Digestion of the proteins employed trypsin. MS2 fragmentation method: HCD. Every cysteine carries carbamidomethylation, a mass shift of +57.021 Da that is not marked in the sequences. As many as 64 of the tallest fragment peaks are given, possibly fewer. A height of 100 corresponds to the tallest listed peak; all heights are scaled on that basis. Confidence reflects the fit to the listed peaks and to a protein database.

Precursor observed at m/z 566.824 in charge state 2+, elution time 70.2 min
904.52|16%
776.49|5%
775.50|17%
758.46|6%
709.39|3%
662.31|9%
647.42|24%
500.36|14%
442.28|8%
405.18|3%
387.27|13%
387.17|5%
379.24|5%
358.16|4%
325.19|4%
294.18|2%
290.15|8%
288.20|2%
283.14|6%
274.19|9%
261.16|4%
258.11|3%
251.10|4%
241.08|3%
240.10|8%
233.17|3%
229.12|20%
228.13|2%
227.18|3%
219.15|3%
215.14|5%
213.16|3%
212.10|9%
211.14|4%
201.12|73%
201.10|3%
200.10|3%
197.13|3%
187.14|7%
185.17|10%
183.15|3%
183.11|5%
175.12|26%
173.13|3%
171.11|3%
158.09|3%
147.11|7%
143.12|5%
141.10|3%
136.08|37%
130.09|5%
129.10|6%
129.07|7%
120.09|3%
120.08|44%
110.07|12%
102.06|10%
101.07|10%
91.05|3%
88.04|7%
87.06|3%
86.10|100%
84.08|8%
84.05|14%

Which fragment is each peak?
175.12 y1 +R; 274.19 y2 +V; 387.27 y3 +L; 500.36 y4 +L; 647.42 y5 +F; 904.52 y7 +EQ; 229.12 b2 +DL; 358.16 b3 +E; 158.09 y1-NH3; 758.46 y6-NH3; 88.04 a1; 201.12 a2; 185.17 int. LV-CO; 213.16 int. LV; 227.18 int. LL; 233.17 int. FL-CO; 240.10 int. EQ-H2O; 258.11 int. EQ; 261.16 int. FL; 387.17 int. EQF-H2O; 405.18 int. EQF; 84.05 immonium E-H2O; 86.10 immonium L/I; 101.07 immonium Q; 102.06 immonium E; 120.08 immonium F

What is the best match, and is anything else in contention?
1) DLEQFLLVR (very strong, 99%)

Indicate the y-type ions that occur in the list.
y1, y2, y3, y4, y5 and y7.

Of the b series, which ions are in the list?
b2 and b3.

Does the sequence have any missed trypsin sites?
None.

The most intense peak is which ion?
Ion: immonium L/I. m/z: 86.10. Corresponds to the immonium ion of leucine or isoleucine.